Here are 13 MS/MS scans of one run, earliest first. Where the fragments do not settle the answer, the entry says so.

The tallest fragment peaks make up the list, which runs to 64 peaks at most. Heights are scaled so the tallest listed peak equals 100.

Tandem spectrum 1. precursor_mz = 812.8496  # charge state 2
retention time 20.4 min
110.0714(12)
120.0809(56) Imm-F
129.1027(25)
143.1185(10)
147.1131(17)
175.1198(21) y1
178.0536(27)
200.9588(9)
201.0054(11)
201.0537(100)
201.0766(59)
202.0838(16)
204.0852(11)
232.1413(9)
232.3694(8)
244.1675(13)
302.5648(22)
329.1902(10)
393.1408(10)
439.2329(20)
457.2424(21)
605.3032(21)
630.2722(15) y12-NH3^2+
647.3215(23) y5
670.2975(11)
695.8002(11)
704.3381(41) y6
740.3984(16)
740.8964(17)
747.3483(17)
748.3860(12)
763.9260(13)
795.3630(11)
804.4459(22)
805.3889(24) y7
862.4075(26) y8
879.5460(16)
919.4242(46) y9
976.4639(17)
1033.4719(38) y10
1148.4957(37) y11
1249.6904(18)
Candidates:
* SGFGQDNGGTGGQE(+57.02)TR (70%)
* another sequence or form (30%)

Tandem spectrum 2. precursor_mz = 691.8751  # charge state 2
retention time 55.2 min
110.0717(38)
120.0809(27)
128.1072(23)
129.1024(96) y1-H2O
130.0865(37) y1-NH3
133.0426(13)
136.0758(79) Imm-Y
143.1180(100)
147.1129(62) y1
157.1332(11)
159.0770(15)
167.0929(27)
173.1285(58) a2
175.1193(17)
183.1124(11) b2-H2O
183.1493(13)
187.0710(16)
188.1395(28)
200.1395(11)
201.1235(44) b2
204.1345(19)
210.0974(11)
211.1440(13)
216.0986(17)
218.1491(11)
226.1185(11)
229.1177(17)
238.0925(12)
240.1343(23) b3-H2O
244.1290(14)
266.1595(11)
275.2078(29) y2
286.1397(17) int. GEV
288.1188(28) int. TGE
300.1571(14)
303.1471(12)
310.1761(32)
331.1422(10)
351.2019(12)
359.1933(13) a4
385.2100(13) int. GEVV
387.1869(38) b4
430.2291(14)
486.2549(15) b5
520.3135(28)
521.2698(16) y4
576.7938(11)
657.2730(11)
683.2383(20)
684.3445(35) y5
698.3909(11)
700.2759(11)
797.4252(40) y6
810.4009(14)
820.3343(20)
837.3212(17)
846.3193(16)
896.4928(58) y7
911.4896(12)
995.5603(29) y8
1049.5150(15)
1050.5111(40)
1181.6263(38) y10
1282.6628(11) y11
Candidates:
* VTGEVVLYMDKK via the M+1 peak (99%)
Modified residues: none
Monoisotopic mass: 1380.7323 Da
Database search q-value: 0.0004
Organism: Tenebrio molitor

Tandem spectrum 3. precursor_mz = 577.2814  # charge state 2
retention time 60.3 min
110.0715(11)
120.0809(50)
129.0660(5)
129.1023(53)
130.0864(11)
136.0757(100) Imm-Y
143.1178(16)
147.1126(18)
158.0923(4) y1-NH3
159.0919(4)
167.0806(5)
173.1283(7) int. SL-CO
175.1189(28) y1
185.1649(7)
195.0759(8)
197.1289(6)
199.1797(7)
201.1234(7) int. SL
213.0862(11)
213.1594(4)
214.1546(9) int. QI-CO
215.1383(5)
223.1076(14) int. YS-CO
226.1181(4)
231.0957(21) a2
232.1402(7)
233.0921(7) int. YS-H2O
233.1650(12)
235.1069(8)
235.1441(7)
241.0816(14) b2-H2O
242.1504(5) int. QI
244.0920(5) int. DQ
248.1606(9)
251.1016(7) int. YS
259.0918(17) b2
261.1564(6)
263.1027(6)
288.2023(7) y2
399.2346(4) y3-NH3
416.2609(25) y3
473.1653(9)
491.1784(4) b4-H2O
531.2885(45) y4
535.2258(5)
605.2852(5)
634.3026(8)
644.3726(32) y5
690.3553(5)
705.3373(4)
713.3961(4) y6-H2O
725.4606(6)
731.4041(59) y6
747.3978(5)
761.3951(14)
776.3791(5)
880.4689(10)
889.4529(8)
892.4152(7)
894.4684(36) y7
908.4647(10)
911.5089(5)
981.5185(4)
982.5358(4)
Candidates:
* EEYSLDQIR via the M+1 peak (99%)
Modified residues: none
Monoisotopic mass: 1151.5459 Da
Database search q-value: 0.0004
Organism: Tenebrio molitor

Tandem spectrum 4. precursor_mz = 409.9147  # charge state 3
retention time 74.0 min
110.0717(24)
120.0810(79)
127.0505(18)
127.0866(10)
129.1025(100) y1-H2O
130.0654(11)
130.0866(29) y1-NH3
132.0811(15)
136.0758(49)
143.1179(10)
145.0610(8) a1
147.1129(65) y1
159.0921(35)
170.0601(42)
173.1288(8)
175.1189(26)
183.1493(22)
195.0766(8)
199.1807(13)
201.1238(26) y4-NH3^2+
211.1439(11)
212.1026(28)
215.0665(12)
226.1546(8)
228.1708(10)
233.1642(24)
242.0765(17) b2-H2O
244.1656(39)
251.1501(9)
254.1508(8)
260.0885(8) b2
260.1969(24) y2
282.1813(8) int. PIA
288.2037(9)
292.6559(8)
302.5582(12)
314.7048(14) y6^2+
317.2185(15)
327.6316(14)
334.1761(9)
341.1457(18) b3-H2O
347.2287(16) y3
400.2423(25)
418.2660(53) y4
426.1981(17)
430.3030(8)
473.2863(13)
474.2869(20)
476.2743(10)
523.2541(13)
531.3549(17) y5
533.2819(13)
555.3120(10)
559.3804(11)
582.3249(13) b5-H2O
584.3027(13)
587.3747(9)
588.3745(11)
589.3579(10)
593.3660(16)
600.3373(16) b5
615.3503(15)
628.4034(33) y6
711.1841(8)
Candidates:
* (+57.02)-DSVKIPIASLK (60%)
* D(+57.02)SVKIPIASLK (10%)
* another sequence or form (30%)
Same sequence; the site is what is uncertain.

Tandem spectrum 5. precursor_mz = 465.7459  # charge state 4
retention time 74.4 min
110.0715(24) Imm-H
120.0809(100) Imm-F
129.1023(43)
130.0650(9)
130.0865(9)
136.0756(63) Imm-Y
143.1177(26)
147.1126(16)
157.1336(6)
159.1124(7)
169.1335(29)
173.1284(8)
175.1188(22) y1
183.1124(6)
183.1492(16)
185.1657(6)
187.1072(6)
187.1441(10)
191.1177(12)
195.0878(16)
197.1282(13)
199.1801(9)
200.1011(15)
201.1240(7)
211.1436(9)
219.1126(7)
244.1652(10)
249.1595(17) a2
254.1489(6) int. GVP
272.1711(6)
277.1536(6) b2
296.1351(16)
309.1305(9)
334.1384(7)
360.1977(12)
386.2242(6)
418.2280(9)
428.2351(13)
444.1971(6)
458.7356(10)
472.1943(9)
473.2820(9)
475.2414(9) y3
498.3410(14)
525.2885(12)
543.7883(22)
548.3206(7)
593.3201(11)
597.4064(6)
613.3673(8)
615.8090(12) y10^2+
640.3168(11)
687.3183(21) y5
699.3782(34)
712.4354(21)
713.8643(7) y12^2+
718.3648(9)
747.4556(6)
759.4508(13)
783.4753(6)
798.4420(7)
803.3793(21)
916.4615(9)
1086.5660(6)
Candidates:
* YLGVPVNGPFKPDHYR via the M+1 peak (70%)
* another sequence or form (30%)

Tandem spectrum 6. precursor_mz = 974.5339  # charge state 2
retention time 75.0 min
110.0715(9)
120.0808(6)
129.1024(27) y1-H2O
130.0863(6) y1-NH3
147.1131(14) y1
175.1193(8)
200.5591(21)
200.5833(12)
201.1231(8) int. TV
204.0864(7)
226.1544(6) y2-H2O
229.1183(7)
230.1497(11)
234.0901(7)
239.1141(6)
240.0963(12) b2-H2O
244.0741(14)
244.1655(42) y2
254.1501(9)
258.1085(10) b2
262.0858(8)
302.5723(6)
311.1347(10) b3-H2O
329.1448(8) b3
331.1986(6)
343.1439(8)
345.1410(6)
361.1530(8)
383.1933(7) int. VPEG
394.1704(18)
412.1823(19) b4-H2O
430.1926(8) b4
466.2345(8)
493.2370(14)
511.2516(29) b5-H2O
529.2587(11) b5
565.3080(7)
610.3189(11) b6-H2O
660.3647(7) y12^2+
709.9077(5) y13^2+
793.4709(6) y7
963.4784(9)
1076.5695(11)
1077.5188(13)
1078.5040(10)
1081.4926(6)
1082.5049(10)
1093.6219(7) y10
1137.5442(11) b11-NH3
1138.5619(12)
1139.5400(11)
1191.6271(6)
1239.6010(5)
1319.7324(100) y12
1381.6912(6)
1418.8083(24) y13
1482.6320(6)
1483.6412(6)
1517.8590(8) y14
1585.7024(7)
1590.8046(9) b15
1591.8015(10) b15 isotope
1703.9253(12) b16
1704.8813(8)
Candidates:
* EQATVVPEGSRPPIEIPK via the M+1 peak (99%)
Modified residues: none
Monoisotopic mass: 1946.0473 Da
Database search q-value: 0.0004
Organism: Tenebrio molitor

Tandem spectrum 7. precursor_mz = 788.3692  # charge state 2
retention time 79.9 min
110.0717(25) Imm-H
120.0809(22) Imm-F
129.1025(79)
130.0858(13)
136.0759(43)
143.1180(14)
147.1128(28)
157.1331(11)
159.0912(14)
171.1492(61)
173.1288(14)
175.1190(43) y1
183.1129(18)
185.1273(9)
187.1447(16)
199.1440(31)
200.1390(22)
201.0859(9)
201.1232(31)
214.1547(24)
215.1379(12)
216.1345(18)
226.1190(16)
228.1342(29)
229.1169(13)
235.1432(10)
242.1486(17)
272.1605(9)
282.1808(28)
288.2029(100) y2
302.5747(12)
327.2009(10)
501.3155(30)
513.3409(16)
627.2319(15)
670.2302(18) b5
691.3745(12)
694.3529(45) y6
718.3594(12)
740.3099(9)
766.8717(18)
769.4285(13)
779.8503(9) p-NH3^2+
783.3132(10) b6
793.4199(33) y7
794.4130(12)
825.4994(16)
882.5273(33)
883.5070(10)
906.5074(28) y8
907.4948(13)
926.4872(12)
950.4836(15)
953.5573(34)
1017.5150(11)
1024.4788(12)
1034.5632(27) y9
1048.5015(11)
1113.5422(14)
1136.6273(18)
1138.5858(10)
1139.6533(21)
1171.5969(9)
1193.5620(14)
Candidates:
* (+43.01)-SNC(+57.02)HQLVGSFDIR (60%)
* another sequence or form (40%)

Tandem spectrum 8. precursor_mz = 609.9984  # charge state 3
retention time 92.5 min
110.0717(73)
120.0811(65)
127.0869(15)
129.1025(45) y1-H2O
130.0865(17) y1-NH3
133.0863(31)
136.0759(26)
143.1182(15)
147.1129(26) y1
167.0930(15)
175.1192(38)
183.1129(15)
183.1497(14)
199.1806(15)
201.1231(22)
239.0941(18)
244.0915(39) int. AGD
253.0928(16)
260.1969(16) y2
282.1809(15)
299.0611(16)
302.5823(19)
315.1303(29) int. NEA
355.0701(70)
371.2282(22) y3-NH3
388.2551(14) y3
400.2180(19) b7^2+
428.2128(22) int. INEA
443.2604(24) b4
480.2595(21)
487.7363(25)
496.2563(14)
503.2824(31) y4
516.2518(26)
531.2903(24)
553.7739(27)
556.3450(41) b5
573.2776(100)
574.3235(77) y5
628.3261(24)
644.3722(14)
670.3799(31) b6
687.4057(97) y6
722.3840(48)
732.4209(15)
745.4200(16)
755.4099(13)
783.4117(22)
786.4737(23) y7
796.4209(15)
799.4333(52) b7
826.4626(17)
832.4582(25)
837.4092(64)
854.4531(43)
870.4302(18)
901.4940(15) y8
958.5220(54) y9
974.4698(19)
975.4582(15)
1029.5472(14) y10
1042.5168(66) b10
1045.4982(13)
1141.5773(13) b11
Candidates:
* (+57.02)-KSGLINEAGDVLADQIK (60%)
* another sequence or form (40%)

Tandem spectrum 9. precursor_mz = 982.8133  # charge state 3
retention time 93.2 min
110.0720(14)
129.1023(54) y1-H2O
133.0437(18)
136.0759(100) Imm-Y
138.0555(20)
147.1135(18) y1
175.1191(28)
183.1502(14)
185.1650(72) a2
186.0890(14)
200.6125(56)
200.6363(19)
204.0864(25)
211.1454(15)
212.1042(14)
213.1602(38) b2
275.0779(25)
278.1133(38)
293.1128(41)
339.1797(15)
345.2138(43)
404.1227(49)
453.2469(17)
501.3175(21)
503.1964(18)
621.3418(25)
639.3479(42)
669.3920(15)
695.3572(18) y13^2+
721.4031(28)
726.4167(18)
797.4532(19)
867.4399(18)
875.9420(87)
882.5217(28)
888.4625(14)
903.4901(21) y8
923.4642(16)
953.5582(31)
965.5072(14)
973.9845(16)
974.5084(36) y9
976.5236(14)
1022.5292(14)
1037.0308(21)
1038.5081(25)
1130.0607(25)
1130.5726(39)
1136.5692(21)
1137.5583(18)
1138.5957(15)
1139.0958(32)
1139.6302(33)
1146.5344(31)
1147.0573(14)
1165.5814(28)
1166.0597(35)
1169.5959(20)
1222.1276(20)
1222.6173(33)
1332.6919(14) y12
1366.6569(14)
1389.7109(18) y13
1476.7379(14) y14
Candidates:
* LVYNYSEGQDLANSGPNFAGNLETNKK via the M+3 peak (45%)
* LVYNYSEGQDLAN(+0.98)SGPNFAGNLETNKK via the M+2 peak (35%)
* LVYNYSEGQ(+0.98)DLANSGPNFAGNLETNKK via the M+2 peak (5%)
The 1 Da shift has two readings: isotope or deamidation.
Organism: Tenebrio molitor

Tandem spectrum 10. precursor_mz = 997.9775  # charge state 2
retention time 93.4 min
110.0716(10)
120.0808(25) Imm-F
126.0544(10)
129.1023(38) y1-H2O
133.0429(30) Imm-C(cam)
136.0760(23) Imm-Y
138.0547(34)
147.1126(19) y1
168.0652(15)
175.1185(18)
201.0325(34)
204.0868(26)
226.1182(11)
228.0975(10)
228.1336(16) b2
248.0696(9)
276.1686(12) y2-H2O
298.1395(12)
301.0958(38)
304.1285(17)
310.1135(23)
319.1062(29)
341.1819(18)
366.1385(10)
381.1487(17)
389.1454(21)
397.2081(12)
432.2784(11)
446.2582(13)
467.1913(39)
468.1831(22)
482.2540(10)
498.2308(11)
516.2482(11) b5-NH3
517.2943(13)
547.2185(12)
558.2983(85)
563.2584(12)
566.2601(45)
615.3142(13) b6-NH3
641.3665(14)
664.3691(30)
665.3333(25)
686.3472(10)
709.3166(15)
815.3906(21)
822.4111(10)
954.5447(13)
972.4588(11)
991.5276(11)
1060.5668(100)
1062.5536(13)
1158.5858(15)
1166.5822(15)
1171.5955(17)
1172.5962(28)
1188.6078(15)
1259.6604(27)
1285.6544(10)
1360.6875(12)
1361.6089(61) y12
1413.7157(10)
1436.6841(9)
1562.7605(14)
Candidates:
* LNGTFVPTYESC(+57.02)STAAFK via the M+2 peak (45%)
* DIC(+57.02)EITAC(+57.02)RLEMLNTR (10%)
* another sequence or form (45%)
Another sequence also explains some of the peaks.

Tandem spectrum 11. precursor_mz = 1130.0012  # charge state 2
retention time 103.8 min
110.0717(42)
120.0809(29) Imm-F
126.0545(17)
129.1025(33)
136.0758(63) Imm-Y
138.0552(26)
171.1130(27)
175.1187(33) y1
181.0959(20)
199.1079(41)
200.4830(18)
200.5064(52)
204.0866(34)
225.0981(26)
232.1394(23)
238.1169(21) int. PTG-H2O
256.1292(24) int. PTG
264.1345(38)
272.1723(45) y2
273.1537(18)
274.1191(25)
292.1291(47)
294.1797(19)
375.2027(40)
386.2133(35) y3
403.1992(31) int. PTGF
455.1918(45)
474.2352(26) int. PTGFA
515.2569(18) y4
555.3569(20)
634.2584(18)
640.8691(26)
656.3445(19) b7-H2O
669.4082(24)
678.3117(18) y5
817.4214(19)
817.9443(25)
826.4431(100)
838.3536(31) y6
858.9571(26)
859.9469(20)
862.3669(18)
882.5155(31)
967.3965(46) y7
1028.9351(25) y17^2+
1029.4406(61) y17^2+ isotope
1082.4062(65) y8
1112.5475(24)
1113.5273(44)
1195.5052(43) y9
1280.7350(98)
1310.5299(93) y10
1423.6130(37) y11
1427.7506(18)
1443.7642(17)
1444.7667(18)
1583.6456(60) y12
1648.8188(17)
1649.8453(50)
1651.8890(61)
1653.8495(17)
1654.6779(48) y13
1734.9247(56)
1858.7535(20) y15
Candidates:
* LSPTGFAC(+57.02)IDIDEC(+57.02)YENPR via the M+2 peak (99%)
Modified residues: carbamidomethylation on C8 and carbamidomethylation on C14
Monoisotopic mass: 2255.9827 Da
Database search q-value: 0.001
Organism: Tenebrio molitor

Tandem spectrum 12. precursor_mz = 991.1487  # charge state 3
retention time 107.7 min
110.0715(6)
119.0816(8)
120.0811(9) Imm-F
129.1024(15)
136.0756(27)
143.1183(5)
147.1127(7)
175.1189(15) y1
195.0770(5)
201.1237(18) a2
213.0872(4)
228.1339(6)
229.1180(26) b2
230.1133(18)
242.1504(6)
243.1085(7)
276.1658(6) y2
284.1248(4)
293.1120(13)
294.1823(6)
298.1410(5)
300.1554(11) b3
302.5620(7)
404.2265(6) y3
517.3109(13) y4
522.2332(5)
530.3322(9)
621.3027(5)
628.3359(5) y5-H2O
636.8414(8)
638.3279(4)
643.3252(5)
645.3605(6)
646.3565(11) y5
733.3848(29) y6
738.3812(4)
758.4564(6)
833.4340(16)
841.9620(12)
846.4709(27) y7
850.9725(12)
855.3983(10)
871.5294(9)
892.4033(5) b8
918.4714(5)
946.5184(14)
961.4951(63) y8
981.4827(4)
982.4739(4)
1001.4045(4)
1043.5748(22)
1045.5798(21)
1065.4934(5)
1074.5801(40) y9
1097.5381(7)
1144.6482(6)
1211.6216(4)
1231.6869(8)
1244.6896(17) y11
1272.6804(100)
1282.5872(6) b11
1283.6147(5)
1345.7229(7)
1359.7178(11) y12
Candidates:
* VEATETFNKFDSNQDGLIDLSELQTR via the M+1 peak (65%)
* VEATETFNKFDSN(+0.98)QDGLIDLSELQTR (25%)
* VEATETFNKFDSNQ(+0.98)DGLIDLSELQTR (5%)
The 1 Da shift has two readings: isotope or deamidation.
Organism: Tenebrio molitor

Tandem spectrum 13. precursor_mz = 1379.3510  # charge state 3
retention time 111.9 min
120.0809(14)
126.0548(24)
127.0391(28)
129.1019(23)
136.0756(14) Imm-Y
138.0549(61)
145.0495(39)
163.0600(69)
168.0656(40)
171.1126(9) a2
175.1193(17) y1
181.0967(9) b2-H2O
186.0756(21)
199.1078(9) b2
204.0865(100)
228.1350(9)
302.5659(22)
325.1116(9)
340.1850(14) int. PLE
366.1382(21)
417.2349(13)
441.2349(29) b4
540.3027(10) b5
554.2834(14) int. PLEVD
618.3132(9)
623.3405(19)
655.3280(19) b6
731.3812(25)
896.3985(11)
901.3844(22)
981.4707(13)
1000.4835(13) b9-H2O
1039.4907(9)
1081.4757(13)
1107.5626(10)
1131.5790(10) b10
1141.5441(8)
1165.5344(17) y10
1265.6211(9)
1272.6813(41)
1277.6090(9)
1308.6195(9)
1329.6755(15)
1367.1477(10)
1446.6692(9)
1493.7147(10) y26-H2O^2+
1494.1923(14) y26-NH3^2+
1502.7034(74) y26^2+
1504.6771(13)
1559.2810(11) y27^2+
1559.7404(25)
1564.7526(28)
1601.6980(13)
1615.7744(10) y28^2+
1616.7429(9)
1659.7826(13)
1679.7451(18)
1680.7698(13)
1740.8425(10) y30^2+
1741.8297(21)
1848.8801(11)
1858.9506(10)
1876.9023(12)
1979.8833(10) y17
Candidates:
* TPLEVDYSLIPIENVVVHHTVTHTC(+57.02)DSESEC(+57.02)ATLLR via the M+1 peak (90%)
Modified residues: carbamidomethylation on C25 and carbamidomethylation on C31
Monoisotopic mass: 4134.0038 Da
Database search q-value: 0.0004
Organism: Tenebrio molitor

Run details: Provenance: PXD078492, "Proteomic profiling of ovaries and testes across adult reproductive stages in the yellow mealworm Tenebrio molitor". Material from Tenebrio molitor was analysed. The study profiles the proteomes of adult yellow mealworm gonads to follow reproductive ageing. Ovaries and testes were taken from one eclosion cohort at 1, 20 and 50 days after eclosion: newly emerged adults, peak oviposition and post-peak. The sample: material: ovary; time: 1 days post-eclosion. The proteins had been digested by trypsin. The spectra come from Q Exactive HF, and fragmentation was by HCD.